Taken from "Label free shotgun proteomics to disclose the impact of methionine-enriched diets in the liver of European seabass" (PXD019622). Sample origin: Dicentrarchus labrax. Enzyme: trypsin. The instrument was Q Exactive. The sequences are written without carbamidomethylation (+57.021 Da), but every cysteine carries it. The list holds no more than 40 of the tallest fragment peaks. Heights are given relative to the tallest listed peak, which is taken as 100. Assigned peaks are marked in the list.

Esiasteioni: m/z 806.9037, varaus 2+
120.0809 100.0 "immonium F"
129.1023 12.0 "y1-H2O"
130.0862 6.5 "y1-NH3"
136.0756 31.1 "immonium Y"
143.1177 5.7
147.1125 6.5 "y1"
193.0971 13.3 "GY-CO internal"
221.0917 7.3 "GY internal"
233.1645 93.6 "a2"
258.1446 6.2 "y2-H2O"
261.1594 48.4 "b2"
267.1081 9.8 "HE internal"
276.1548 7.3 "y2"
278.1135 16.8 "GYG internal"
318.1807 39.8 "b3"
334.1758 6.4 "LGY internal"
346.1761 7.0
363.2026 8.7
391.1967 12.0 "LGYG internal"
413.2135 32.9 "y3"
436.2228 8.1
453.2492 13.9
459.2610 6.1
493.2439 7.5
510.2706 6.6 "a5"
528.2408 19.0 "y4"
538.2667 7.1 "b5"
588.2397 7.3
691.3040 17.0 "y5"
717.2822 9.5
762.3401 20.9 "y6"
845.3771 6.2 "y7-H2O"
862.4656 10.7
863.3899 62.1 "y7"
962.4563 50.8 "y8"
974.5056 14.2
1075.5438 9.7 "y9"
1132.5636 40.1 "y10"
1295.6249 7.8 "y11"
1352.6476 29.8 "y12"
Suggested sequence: FLGYGLVTAYDHEK
ID confidence: 99%
Not ruled out: none
PTMs: none
Precursor mass error: -0.3 ppm
Explained intensity: 88%
Cleavages seen: 12 of 13
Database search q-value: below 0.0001
Protein match: Cholesterol 24-hydroxylase (LOC127367917, A0A8C4HU88)